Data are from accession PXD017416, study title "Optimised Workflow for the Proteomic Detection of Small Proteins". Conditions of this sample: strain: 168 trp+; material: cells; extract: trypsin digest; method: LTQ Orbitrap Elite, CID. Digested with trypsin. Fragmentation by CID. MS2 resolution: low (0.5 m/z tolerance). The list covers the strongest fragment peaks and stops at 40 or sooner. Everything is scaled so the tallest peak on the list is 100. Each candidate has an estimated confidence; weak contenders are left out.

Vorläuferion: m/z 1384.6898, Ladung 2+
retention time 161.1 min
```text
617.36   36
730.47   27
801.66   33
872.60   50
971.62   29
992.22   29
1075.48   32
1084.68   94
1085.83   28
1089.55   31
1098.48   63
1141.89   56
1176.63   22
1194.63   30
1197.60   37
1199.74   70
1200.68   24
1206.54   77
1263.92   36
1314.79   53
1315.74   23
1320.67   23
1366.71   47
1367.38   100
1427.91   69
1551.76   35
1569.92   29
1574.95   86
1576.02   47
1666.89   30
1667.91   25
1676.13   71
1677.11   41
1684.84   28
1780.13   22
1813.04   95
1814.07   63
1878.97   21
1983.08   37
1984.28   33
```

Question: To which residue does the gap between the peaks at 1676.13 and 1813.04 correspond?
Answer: The gap equals 136.91 and corresponds to histidine (H), which has a residue mass of 137.06.

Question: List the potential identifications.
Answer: ELDESPDGIHTFLDDIVAALAAAAASR (0.99)

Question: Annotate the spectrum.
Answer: 1813.04 -> y18, 1084.68 -> y12, 1574.95 -> y16, 1206.54 -> y24++, 1676.13 -> y17, 1199.74 -> y13, 1427.91 -> y15, 1814.07 -> y18 isotope, 1098.48 -> y22++, 1141.89 -> y23++, 1314.79 -> y14, 872.60 -> y10, 1576.02 -> y16 isotope, 1677.11 -> y17 isotope, 1983.08 -> y20, 1263.92 -> y25++, 617.36 -> y7, 1551.76 -> b14-H2O, 801.66 -> y9, 1075.48 -> b10-H2O, 1194.63 -> b11, 971.62 -> y11, 992.22 -> y20++, 1569.92 -> b14, 1085.83 -> y12 isotope, 1684.84 -> b15, 730.47 -> y8, 1200.68 -> y13 isotope, 1315.74 -> y14 isotope, 1320.67 -> y26++, 1176.63 -> b11-H2O, 1878.97 -> b17-H2O

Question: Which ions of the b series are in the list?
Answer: b11, b14 and b15.

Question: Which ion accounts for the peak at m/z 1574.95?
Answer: The peak at m/z 1574.95 is y16: the last 16 residues (FLDDIVAALAAAAASR), charge 1+.

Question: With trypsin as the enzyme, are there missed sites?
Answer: No, none.